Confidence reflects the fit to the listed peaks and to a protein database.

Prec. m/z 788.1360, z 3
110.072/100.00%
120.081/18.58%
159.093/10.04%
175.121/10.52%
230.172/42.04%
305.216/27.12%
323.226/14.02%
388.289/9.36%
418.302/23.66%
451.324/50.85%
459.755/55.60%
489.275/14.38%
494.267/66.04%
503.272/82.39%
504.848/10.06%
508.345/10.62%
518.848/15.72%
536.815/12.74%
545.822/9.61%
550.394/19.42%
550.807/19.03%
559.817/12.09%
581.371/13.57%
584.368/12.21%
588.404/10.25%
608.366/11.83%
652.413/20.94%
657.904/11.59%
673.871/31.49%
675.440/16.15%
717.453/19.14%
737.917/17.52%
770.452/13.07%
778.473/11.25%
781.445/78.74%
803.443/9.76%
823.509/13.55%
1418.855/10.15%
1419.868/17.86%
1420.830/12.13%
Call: (+304.21)-K(+304.21)LWMSLGDSWVK(+304.21), fairly high
Mods: a TMTpro tag on the N-terminus, a TMTpro tag on K1 and a TMTpro tag on K12
Matched intensity: 19%
Bonds covered: 5 of 11
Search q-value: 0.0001
Source protein: Epidermal growth factor receptor kinase substrate 8 (Eps8, Q08509)
Location: 404-415
Species: Mus musculus
Precursor neutral mass: 2361.386 Da
Order not fixed by the main ion series: K1-W3, S5-D8, S9-W10
Explained peaks: 451.324: y1, 305.216: cleaved tag, 550.394: y2, 518.848: b3++, 489.275: y6-H2O++, 823.509: y4, 770.452: b8++, 584.368: b4++, 159.093: imm(W), 545.822: y7-H2O++

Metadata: The biological material was derived from Mus musculus. The sample: material: medial prefrontal cortex. Enzyme: trypsin. MS/MS acquired on Orbitrap Fusion Lumos.